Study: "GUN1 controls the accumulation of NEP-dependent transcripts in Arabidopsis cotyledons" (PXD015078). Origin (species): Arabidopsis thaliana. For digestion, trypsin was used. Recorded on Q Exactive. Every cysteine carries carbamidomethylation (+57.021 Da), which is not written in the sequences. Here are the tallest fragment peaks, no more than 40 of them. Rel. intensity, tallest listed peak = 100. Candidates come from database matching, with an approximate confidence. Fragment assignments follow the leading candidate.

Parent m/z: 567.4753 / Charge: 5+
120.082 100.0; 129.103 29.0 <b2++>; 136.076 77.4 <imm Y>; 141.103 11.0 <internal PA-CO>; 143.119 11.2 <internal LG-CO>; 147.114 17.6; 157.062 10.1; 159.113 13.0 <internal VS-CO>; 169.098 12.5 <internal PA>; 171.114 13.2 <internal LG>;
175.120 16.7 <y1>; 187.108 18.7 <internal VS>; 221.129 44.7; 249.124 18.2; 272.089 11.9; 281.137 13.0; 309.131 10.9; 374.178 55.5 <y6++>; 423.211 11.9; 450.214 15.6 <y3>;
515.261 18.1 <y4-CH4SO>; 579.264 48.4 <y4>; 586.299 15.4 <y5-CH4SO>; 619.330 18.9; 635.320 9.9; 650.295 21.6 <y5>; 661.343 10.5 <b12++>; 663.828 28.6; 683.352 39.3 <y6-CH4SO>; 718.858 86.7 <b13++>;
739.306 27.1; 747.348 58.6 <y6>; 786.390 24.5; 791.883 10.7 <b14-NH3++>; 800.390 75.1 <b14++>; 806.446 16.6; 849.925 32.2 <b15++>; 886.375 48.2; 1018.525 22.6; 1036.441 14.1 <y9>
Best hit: KKEEAIEHLGADDYVVSSDPAEM[+15.9949]QR, 0.90
Modified residues: oxidation on M23; Formula: C119H189N33O45S; Monoisotopic mass: 2832.3236 Da; Precursor mass error: +5.8 ppm; Explained intensity: 62%; Backbone bonds with an ion: 11 of 24; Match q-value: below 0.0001; Precursor neutral mass: 2832.340 Da; Residues whose order the peaks leave open: E3-D12, S17-D19, M23-Q24